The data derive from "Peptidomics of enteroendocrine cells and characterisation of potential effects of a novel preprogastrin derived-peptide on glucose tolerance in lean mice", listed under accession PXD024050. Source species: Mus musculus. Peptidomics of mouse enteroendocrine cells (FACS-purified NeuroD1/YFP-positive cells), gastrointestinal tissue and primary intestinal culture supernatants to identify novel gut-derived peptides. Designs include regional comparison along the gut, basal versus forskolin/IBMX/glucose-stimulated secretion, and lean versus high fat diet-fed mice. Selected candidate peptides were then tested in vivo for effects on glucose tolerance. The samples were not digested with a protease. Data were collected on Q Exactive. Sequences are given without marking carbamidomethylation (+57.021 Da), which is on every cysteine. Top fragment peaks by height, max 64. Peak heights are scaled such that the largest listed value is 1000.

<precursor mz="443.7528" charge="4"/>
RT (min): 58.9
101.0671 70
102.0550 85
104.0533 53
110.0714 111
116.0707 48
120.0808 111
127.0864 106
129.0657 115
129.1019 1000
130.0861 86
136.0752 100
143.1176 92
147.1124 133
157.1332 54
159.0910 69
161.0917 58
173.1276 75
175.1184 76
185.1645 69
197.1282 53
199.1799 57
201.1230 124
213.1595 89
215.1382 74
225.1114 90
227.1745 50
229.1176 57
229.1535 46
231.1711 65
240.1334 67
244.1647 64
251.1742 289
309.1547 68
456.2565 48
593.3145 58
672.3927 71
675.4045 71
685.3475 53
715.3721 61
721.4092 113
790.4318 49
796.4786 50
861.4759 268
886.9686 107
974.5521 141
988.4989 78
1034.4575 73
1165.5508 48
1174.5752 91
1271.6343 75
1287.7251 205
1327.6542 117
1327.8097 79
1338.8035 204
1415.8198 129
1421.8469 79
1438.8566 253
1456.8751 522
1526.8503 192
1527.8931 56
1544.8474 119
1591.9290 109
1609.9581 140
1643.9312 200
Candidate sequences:
#1 GAVEKAEIIADKQSGKK [almost certain]
Molecular formula: C76H134N22O26; Calculated mass: 1770.9840 Da; Mass error: -1.1 ppm; Matched intensity: 38%; Organism: Mus musculus; Neutral mass: 1770.982 Da; Stretches of unproven order: G1-A2, A6-E7, K12-K16
Fragment assignments:
- immonium E, 102.0550
- b2, 129.0657
- y1-H2O, 129.1019
- y1-NH3, 130.0861
- y1, 147.1124
- b9++, 456.2565
- y6, 675.4045
- b7, 685.3475
- y7, 790.4318
- y8, 861.4759
- y9, 974.5521
- y12, 1287.7251
- y13, 1415.8198
- y14-H2O, 1526.8503
- y14, 1544.8474
- y15, 1643.9312